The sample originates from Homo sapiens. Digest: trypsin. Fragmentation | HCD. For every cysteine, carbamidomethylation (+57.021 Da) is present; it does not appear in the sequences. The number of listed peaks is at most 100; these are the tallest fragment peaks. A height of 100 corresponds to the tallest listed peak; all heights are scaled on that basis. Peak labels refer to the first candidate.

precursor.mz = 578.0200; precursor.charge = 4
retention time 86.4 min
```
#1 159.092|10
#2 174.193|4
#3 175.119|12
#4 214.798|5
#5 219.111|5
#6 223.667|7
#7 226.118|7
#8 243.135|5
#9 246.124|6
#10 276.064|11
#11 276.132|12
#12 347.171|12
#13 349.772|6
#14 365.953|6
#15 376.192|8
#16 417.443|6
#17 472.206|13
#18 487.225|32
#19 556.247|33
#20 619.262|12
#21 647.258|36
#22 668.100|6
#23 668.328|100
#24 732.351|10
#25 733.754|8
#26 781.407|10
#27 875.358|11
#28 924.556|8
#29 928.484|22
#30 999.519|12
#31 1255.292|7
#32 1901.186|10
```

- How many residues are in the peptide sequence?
  Residues: 18.

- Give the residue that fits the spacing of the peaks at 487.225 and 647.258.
  Between the peaks lies a gap of 160.033, matching cysteine (C) with carbamidomethylation, for which the residue mass is 160.031.

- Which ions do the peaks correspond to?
  175.119 is y1+; 472.206 is y3+; 668.328 is y5+; 781.407 is y6+; 928.484 is y7+; 999.519 is y8+; 487.225 is b4+; 647.258 is b5+; 875.358 is b7+; 619.262 is a5+; 219.111 is internal AF; 276.064 is internal DC; 276.132 is internal FQ; 347.171 is internal FQA

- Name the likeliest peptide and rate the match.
  RDSQCIDCFQAFLPVHCR
Chance of being right: 90%

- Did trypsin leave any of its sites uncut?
  After R1; 1 in total.